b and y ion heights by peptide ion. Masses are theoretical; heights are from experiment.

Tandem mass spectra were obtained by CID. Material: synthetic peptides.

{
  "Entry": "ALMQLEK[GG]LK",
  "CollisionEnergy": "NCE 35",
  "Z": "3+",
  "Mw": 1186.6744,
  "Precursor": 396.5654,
  "ions": {"185.128": [18, "b2"],"251.671": [2, "y3++"],"260.197": [8, "y2"],"316.169": [3, "b3"],"372.734": [9, "y5++"],"436.764": [5, "y6++"],"444.228": [2, "b4"],"464.750": [9, "b7++"],"502.335": [100, "y3"],"557.312": [2, "b5"],"558.826": [4, "y8++"],"631.377": [4, "y4"],"686.354": [2, "b6"],"744.461": [8, "y5"]}
}

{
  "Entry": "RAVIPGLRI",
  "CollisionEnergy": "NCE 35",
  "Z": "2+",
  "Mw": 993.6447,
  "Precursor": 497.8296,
  "ions": {"327.214": [11, "b3"],"432.282": [89, "b8++"],"440.298": [100, "b4"],"555.361": [33, "y5"],"594.372": [22, "b6"],"668.445": [11, "y6"],"707.456": [33, "b7"],"767.514": [22, "y7"],"838.551": [33, "y8"]}
}

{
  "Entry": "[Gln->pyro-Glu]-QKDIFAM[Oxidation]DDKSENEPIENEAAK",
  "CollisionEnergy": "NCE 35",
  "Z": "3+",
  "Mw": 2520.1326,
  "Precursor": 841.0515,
  "ions": {"240.134": [1, "b2"],"289.187": [3, "y3"],"331.161": [4, "y6++"],"343.679": [1, "b6++"],"355.161": [10, "b3"],"387.703": [6, "y7++"],"418.230": [1, "y4"],"436.230": [12, "y8++"],"468.245": [16, "b4"],"532.273": [9, "y5"],"557.772": [2, "y10++"],"596.271": [1, "b10++"],"615.314": [13, "b5"],"622.294": [3, "y11++"],"639.787": [9, "b11++"],"661.315": [9, "y6"],"686.351": [13, "b6"],"704.308": [9, "b12++"],"729.857": [15, "y13++"],"761.330": [11, "b13++"],"774.399": [18, "y7"],"787.371": [34, "y14++"],"825.851": [14, "b14++"],"833.386": [2, "b7"],"844.884": [2, "y15++"],"871.452": [100, "y8"],"874.378": [5, "b15++"],"918.402": [21, "y16++"],"930.920": [6, "b16++"],"948.413": [19, "b8"],"953.920": [42, "y17++"],"995.441": [16, "b17++"],"1000.495": [10, "y9"],"1027.455": [66, "y18++"],"1052.462": [4, "b18++"],"1063.440": [9, "b9"],"1083.997": [12, "y19++"],"1114.537": [15, "y10"],"1116.984": [4, "b19++"],"1141.510": [7, "y20++"],"1152.502": [8, "b20++"],"1188.021": [6, "b21++"],"1191.535": [4, "b10"],"1243.580": [5, "y11"],"1330.612": [5, "y12"],"1407.610": [2, "b12"],"1458.707": [2, "y13"],"1650.695": [3, "b14"]}
}

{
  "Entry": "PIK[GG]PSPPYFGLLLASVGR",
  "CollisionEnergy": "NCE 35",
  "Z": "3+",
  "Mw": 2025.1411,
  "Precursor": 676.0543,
  "ions": {"227.145": [2, "b3++"],"232.140": [5, "y2"],"331.209": [15, "y3"],"358.227": [3, "y7++"],"367.713": [3, "b6++"],"416.240": [2, "b7++"],"418.241": [57, "y4"],"443.279": [1, "y9++"],"453.282": [10, "b3"],"489.278": [62, "y5"],"497.771": [4, "b8++"],"516.814": [2, "y10++"],"550.335": [2, "b4"],"571.306": [11, "b9++"],"598.345": [3, "y11++"],"599.816": [8, "b10++"],"602.362": [40, "y6"],"637.367": [15, "b5"],"646.872": [5, "y12++"],"656.358": [40, "b11++"],"695.398": [5, "y13++"],"712.900": [73, "b12++"],"715.446": [17, "y7"],"734.420": [5, "b6"],"769.443": [100, "b13++"],"787.440": [10, "y15++"],"804.961": [82, "b14++"],"828.530": [7, "y8"],"831.472": [1, "b7"],"848.477": [22, "b15++"],"885.552": [10, "y9"],"898.011": [9, "b16++"],"908.509": [4, "y16++"],"926.522": [18, "b17++"],"994.536": [3, "b8"],"1032.620": [3, "y10"],"1141.604": [2, "b9"]}
}

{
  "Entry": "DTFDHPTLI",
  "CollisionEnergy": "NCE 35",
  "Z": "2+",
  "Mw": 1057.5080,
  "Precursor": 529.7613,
  "ions": {"217.082": [10, "b2"],"245.186": [12, "y2"],"346.234": [9, "y3"],"364.150": [2, "b3"],"407.672": [4, "b7++"],"421.724": [7, "y7++"],"443.286": [11, "y4"],"464.214": [75, "b8++"],"472.248": [10, "y8++"],"479.177": [4, "b4"],"580.345": [3, "y5"],"616.236": [9, "b5"],"695.372": [12, "y6"],"713.289": [2, "b6"],"814.337": [21, "b7"],"842.441": [38, "y7"],"927.421": [100, "b8"]}
}

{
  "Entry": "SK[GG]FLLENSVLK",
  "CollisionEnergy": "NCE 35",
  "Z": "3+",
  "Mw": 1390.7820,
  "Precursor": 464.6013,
  "ions": {"147.113": [8, "y1"],"165.592": [3, "b2++"],"239.126": [1, "b3++"],"260.197": [19, "y2"],"280.674": [7, "y5++"],"295.668": [19, "b4++"],"330.177": [46, "b2"],"345.195": [13, "y6++"],"352.211": [75, "b5++"],"359.265": [10, "y3"],"401.737": [48, "y7++"],"416.732": [37, "b6++"],"446.297": [37, "y4"],"458.279": [22, "y8++"],"473.753": [4, "b7++"],"477.246": [11, "b3"],"517.269": [11, "b8++"],"531.813": [22, "y9++"],"560.340": [75, "y5"],"566.803": [16, "b9++"],"590.330": [89, "b4"],"623.346": [25, "b10++"],"652.882": [2, "y10++"],"689.383": [100, "y6"],"703.414": [27, "b5"],"802.467": [18, "y7"],"832.456": [8, "b6"]}
}

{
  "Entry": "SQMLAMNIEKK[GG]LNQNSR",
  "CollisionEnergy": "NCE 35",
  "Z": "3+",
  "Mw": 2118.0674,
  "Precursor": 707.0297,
  "ions": {"216.098": [9, "b2"],"262.151": [1, "y2"],"347.138": [12, "b3"],"376.194": [3, "y3"],"460.222": [5, "b4"],"487.262": [4, "y7++"],"504.252": [8, "y4"],"531.260": [5, "b5"],"551.310": [8, "y8++"],"573.786": [1, "b10++"],"615.831": [11, "y9++"],"618.295": [29, "y5"],"662.300": [5, "b6"],"672.373": [15, "y10++"],"694.855": [8, "b11++"],"729.395": [13, "y11++"],"731.379": [7, "y6"],"751.397": [17, "b12++"],"776.343": [1, "b7"],"794.915": [33, "y12++"],"808.418": [7, "b13++"],"830.433": [93, "y13++"],"872.448": [4, "b14++"],"886.975": [49, "y14++"],"889.427": [6, "b8"],"929.469": [3, "b15++"],"952.496": [100, "y15++"],"972.985": [2, "b16++"],"973.517": [5, "y7"],"1018.470": [2, "b9"],"1101.612": [1, "y8"]}
}

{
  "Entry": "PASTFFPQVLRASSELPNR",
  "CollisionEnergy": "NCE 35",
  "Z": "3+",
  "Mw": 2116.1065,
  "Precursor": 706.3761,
  "ions": {"256.129": [2, "b3"],"357.177": [1, "b4"],"386.215": [1, "y3"],"499.299": [6, "y4"],"504.245": [4, "b5"],"515.275": [1, "y9++"],"571.817": [3, "y10++"],"621.352": [2, "y11++"],"622.843": [1, "b11++"],"651.314": [6, "b6"],"685.381": [1, "y12++"],"733.907": [57, "y13++"],"802.405": [1, "y7"],"807.442": [67, "y14++"],"809.915": [2, "b15++"],"873.442": [1, "y8"],"880.976": [42, "y15++"],"931.500": [25, "y16++"],"975.493": [100, "b9"],"1010.534": [21, "y18++"]}
}

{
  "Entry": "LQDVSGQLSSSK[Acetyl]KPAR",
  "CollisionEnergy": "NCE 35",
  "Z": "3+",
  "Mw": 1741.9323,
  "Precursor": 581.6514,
  "ions": {"242.150": [9, "b2"],"343.209": [1, "y3"],"357.177": [5, "b3"],"451.756": [1, "y8++"],"456.245": [3, "b4"],"572.328": [3, "y10++"],"600.838": [8, "y11++"],"644.354": [20, "y12++"],"693.889": [11, "y13++"],"751.402": [100, "y14++"],"815.473": [6, "y7"]}
}

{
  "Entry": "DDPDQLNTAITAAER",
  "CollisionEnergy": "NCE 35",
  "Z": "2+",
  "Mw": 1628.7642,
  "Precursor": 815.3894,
  "ions": {"304.162": [2, "y2"],"375.199": [6, "y3"],"446.236": [7, "y4"],"547.283": [31, "y5"],"571.199": [7, "b5"],"594.323": [1, "y11++"],"660.367": [14, "y6"],"684.284": [21, "b6"],"700.362": [100, "y13++"],"731.405": [11, "y7"],"757.876": [3, "y14++"],"798.326": [7, "b7"],"832.452": [11, "y8"],"899.374": [6, "b8"],"946.495": [30, "y9"],"970.411": [7, "b9"],"1059.579": [17, "y10"],"1083.495": [14, "b10"],"1184.543": [4, "b11"],"1187.638": [4, "y11"],"1255.580": [4, "b12"],"1302.665": [1, "y12"],"1326.617": [3, "b13"],"1455.660": [2, "b14"]}
}

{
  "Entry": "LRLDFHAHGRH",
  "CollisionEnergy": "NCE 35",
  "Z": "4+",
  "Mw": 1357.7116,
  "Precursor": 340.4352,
  "ions": {"156.077": [4, "y1"],"185.103": [3, "y3++"],"238.790": [8, "y6+++"],"249.655": [1, "b4++"],"253.633": [4, "y4++"],"270.192": [3, "b2"],"285.161": [4, "b7+++"],"287.812": [100, "y7+++"],"289.151": [19, "y5++"],"326.155": [1, "y8+++"],"330.847": [3, "b8+++"],"357.681": [27, "y6++"],"363.849": [2, "y9+++"],"369.199": [13, "y3"],"383.277": [1, "b3"],"391.719": [3, "b6++"],"401.888": [14, "b10+++"],"415.883": [9, "y10+++"],"427.238": [2, "b7++"],"431.215": [8, "y7++"],"488.728": [2, "y8++"],"498.303": [51, "b4"],"506.258": [3, "y4"],"577.295": [2, "y5"],"645.372": [2, "b5"]}
}

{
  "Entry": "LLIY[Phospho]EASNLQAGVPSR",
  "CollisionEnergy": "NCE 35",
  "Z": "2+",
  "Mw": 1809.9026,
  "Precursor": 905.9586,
  "ions": {"359.204": [70, "y3"],"458.272": [4, "y4"],"515.294": [15, "y5"],"583.289": [1, "b4"],"586.331": [22, "y6"],"712.332": [1, "b5"],"714.389": [12, "y7"],"783.369": [5, "b6"],"792.875": [3, "y14++"],"827.473": [9, "y8"],"849.417": [1, "y15++"],"870.401": [2, "b7"],"941.516": [4, "y9"],"984.444": [5, "b8"],"1028.548": [7, "y10"],"1097.528": [10, "b9"],"1099.585": [3, "y11"],"1225.586": [15, "b10"],"1228.628": [2, "y12"],"1296.624": [14, "b11"],"1353.645": [4, "b12"],"1452.713": [100, "b13"],"1471.658": [2, "y13"]}
}

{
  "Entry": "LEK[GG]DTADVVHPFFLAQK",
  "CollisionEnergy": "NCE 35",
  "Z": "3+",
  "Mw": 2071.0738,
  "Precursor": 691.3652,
  "ions": {"230.150": [1, "y4++"],"243.134": [8, "b2"],"275.171": [2, "y2"],"300.653": [3, "b4++"],"346.208": [7, "y3"],"377.218": [1, "y6++"],"425.745": [15, "y7++"],"444.209": [2, "b7++"],"459.293": [7, "y4"],"485.272": [45, "b3"],"493.743": [2, "b8++"],"494.274": [40, "y8++"],"543.808": [31, "y9++"],"593.343": [56, "y10++"],"600.299": [11, "b4"],"606.361": [12, "y5"],"611.807": [44, "b10++"],"650.856": [15, "y11++"],"660.333": [8, "b11++"],"701.346": [3, "b5"],"733.867": [4, "b12++"],"736.898": [49, "y13++"],"753.429": [15, "y6"],"772.384": [8, "b6"],"794.412": [61, "y14++"],"807.402": [17, "b13++"],"850.482": [100, "y7"],"863.944": [18, "b14++"],"887.411": [21, "b7"],"899.462": [8, "b15++"],"915.481": [80, "y15++"],"963.491": [18, "b16++"],"980.002": [16, "y16++"],"986.479": [13, "b8"],"987.541": [24, "y8"],"1085.547": [28, "b9"],"1086.609": [21, "y9"],"1185.678": [2, "y10"],"1222.606": [3, "b10"]}
}